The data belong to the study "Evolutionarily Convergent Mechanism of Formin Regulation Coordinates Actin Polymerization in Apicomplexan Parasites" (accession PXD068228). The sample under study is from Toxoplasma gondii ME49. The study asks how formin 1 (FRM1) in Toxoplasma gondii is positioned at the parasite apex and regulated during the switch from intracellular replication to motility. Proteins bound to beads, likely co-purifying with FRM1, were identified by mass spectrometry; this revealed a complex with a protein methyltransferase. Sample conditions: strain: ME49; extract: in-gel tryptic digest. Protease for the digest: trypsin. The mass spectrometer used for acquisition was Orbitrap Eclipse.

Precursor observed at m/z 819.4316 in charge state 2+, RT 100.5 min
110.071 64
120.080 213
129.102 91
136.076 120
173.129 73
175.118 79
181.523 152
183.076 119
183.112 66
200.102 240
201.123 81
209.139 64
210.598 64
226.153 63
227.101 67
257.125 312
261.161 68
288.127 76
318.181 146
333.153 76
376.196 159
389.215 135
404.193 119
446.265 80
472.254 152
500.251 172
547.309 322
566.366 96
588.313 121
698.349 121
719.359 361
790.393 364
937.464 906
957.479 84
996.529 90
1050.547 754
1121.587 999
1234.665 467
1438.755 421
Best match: AQGFLALFAGDTGEIK [very strong]
Elemental formula: C75H116N18O23 | Theoretical neutral mass: 1636.8461 Da | Error: +1.6 ppm | Share of listed intensity explained: 80% | Bonds covered: 10 of 15 | Organism: Toxoplasma gondii | Order taken from the database: A1-Q2, G10-D11, G13-K16
Assigned peaks: 120.08: immonium F, 129.10: y(1)-H2O, 183.08: b(2)-NH3, 200.10: b(2), 257.13: b(3), 261.16: int(FL), 318.18: int(GFL), 333.15: int(QGF), 376.20: a(4), 404.19: b(4), 446.27: y(4), 500.25: b(5)-NH3, 547.31: y(5), 588.31: b(6), 719.36: y(7), 790.39: y(8), 937.46: y(9), 1050.55: y(10), 1121.59: y(11), 1234.67: y(12), 1438.76: y(14)